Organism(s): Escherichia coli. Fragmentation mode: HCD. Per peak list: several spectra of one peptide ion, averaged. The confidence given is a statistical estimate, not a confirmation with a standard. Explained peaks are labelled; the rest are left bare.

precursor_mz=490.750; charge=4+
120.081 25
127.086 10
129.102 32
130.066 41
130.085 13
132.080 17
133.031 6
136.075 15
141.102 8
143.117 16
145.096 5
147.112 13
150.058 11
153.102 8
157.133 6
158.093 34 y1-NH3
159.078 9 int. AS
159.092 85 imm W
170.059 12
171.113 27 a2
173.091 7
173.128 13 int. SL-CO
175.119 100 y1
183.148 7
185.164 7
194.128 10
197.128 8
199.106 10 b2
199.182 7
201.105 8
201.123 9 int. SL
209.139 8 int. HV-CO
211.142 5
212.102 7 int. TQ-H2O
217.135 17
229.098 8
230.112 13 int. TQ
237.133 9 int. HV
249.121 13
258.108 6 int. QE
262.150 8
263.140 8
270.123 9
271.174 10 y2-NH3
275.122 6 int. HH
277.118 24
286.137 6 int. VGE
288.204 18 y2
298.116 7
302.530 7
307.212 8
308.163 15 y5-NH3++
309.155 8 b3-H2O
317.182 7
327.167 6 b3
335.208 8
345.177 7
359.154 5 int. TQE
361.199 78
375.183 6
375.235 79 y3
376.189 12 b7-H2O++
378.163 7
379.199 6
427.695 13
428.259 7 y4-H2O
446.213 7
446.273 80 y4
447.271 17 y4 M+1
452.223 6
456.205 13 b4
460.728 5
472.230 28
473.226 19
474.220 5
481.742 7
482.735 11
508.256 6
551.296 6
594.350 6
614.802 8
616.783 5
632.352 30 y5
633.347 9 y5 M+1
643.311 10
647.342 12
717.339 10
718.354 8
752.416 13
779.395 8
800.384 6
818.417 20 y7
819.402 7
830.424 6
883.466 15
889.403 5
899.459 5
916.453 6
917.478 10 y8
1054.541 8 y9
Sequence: PTQEAK(carb)AHHVGEWASLR
Confidence in the match: very strong, 98%
Modifications: carbamylation on K6 | Elemental formula: C85H130N28O26 | Monoisotopic mass: 1958.9711 Da | Explained intensity: 47% | Bond coverage: 11 of 16 | Taxon: Escherichia coli | Residues the ladder does not order: P1-T2, A5-H8, G11-E12